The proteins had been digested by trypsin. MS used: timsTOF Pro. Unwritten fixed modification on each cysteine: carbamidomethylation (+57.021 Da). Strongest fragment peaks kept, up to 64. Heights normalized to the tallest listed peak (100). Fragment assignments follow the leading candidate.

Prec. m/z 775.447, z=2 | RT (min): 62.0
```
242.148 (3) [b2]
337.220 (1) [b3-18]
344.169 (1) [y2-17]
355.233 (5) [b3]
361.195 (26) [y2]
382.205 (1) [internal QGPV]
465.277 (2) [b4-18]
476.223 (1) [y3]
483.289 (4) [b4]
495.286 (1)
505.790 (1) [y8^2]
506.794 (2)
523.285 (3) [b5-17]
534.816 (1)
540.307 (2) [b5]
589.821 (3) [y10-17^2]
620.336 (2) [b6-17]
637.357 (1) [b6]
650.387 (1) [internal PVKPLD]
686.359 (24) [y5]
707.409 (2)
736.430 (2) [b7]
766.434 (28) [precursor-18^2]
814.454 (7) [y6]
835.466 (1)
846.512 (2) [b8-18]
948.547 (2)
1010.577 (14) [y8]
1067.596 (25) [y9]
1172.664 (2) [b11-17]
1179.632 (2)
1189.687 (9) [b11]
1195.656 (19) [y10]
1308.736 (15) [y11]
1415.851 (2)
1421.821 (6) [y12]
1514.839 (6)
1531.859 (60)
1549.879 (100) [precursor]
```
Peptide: QLLQGPVKPLDWR
Certainty: very high, 99%
Alternative assignments: none close
PTMs: none
Intensity explained: 80%
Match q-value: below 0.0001
Precursor neutral mass: 1548.879 Da
Order not shown by the fragments: P9-L10, W12-R13